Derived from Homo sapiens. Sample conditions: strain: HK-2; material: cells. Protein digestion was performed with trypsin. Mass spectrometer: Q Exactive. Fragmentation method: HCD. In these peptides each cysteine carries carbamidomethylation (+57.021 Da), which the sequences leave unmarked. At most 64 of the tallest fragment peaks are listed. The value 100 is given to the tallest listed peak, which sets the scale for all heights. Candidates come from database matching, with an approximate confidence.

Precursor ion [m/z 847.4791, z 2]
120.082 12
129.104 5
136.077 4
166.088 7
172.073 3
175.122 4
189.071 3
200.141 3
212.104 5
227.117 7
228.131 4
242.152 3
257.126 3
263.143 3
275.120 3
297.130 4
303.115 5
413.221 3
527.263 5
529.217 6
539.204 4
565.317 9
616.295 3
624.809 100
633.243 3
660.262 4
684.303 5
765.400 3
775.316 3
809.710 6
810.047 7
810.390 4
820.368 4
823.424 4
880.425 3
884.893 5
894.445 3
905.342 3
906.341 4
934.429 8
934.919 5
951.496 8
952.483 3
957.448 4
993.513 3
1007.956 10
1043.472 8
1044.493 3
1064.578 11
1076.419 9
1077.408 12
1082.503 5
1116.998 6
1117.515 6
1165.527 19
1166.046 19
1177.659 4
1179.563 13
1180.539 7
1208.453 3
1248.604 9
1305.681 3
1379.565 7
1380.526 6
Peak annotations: 175.122: y1 +R, 823.424: y7, 951.496: y8 +Q, 1064.578: y9 +I, 1177.659: y10 +L, 120.082: imm F
Peptide: LFQQLIQSSFVVER
Confidence in the match: 0.65
Competing matches: other 0.35
Measured neutral mass: 1692.944 Da